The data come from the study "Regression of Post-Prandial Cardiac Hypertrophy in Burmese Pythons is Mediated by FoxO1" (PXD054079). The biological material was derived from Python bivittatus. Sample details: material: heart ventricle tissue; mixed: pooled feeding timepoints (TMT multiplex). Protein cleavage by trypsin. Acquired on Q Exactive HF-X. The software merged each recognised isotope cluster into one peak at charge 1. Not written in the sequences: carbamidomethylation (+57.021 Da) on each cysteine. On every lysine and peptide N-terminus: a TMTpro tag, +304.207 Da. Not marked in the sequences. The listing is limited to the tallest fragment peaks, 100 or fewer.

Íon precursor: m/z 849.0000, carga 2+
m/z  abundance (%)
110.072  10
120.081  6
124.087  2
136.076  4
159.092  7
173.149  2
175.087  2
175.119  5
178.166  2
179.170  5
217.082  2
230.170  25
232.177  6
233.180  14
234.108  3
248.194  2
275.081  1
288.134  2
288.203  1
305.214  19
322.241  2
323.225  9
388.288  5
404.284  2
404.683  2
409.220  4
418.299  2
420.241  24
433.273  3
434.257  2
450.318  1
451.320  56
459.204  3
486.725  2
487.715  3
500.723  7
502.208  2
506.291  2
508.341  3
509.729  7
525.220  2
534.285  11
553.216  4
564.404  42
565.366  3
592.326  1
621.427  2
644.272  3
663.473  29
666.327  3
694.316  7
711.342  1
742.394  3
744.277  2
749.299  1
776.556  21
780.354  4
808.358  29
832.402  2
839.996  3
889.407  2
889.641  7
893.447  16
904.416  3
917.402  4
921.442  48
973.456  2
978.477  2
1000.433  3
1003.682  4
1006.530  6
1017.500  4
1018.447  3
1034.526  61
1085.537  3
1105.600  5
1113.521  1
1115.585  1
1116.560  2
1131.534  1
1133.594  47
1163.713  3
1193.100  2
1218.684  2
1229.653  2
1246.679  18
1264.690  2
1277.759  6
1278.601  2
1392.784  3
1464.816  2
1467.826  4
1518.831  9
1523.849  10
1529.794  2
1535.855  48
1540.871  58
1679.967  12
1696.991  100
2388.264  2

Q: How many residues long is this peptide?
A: Its length is 9 residues.

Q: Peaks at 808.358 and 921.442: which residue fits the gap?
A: A difference of 113.084 is observed; it matches leucine or isoleucine (L/I), residue mass 113.084.

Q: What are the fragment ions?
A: 451.320 -> y1; 564.404 -> y2; 663.473 -> y3; 776.556 -> y4; 889.641 -> y5; 1003.682 -> y6; 1163.713 -> y7; 1277.759 -> y8; 420.241 -> b1; 534.285 -> b2; 694.316 -> b3; 808.358 -> b4; 921.442 -> b5; 1034.526 -> b6; 1133.594 -> b7; 1246.679 -> b8; 904.416 -> b5-NH3; 1017.500 -> b6-NH3; 1115.585 -> b7-H2O; 1116.560 -> b7-NH3; 1229.653 -> b8-NH3; 506.291 -> a2; 666.327 -> a3; 893.447 -> a5; 1006.530 -> a6; 1105.600 -> a7; 1218.684 -> a8; 839.996 -> precursor-H2O++; 1696.991 -> precursor; 275.081 -> NC internal; 502.208 -> NCNL internal; 305.214 -> cleaved tag

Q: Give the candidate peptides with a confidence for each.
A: DNCNLLVLK (prob. 99%)

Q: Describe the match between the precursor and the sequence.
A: Taking 848.9992 as the calculated m/z, the error equals +0.9 ppm.

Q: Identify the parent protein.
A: 72 kDa type IV collagenase (MMP2, A0A9F2R595), residues 80 to 88.

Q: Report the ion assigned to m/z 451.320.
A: m/z 451.320 is assigned as y1, that is, the last residue (K), charge 1+.

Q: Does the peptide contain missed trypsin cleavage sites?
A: None were missed.